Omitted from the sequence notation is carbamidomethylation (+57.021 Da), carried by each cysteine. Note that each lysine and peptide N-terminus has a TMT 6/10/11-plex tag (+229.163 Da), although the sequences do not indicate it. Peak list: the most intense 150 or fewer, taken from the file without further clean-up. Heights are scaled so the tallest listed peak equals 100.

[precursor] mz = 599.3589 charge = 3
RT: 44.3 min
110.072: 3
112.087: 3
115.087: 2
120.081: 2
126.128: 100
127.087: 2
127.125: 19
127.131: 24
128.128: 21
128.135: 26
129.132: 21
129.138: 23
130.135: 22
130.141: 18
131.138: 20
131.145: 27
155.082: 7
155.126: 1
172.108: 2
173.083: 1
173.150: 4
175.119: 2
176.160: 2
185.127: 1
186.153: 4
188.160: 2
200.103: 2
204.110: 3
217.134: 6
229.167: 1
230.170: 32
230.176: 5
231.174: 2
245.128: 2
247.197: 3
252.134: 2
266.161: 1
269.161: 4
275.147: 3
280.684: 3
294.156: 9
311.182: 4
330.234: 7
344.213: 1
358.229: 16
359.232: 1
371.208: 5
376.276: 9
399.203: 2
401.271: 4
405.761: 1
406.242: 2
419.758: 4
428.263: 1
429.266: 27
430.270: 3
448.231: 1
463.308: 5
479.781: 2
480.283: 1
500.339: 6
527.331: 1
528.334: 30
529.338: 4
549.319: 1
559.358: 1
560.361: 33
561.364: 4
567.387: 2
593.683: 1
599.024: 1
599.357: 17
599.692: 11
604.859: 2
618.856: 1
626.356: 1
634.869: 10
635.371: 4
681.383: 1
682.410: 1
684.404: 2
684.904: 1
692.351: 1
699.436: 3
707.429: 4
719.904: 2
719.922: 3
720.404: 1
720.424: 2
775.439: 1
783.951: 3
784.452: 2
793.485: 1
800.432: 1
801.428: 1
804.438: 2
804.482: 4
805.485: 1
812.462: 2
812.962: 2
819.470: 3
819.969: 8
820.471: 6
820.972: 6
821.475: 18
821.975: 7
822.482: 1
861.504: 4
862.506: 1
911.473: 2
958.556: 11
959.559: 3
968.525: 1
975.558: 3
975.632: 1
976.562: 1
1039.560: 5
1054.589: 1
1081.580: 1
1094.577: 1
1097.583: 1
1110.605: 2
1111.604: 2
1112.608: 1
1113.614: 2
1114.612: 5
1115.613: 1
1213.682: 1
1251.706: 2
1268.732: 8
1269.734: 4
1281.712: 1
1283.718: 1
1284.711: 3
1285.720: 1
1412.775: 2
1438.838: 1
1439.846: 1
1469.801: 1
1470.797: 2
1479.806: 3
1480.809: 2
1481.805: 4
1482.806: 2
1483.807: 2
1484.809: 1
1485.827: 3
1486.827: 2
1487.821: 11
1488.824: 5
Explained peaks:
- 376.276: y1 +K
- 463.308: y2 +S
- 560.361: y3 +P
- 280.684: y3^2+
- 707.429: y4 +F
- 804.482: y5 +P
- 861.504: y6 +G
- 958.556: y7 +P
- 479.781: y7^2+
- 1268.732: y10 +PGR
- 634.869: y10^2+
- 684.404: y11^2+ +V
- 1438.838: y12 +A
- 719.922: y12^2+
- 480.283: y12^3+
- 358.229: b1 +Q
- 429.266: b2 +A
- 528.334: b3 +V
- 682.410: b5 +PG
- 419.758: b6^2+ +R
- 618.856: b10^2+
- 549.319: y8-17^2+
- 1251.706: y10-17
- 626.356: y10-17^2+
- 821.475: b6-17
- 975.558: b8-17
- 330.234: a1
- 401.271: a2
- 500.339: a3
- 593.683: parent-17^3+
- 599.357: parent^3+
- 127.087: internal PG-28
- 155.082: internal PG
- 217.134: internal PF-28
- 245.128: internal PF
- 252.134: internal PGP
- 311.182: internal PGR
- 399.203: internal PGPF
- 112.087: imm R-17
- 120.081: imm F
- 230.170: intact tag
- 126.128: reporter ion
- 127.125: reporter ion
- 127.131: reporter ion
- 128.128: reporter ion
- 128.135: reporter ion
- 129.132: reporter ion
- 129.138: reporter ion
- 130.135: reporter ion
- 130.141: reporter ion
- 131.138: reporter ion
- 131.145: reporter ion
- 231.174: intact tag M+1
- 359.232: b1 M+1
- 430.270: b2 M+1
- 529.338: b3 M+1
- 561.364: y3 M+1
- 599.692: parent^3+ M+1
- 635.371: y10^2+ M+1
- 684.904: y11^2+ M+1
- 720.424: y12^2+ M+1
- 805.485: y5 M+1
- 822.482: b6-17 M+1
- 862.506: y6 M+1
- 959.559: y7 M+1
- 976.562: b8-17 M+1
- 1269.734: y10 M+1
- 1439.846: y12 M+1
Interpretation: QAVPGRPGPFPSK (secure, 99%)
Modifications: only the fixed ones; Formula: C77[13C]8H136N20[15N]2O20; Calculated mass: 1795.0510 Da; Backbone bonds with an ion: 11 of 12; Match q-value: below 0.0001; Source protein: Protein PRRC2C (PRRC2C, Q9Y520); Taxon: Homo sapiens; Precursor neutral mass: 1795.055 Da; Residues the ladder does not order: P4-G5

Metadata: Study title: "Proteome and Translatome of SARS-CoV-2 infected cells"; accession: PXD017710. The sample derives from Homo sapiens. Protease used: trypsin. The spectra come from Q Exactive HF, and fragmentation was by HCD.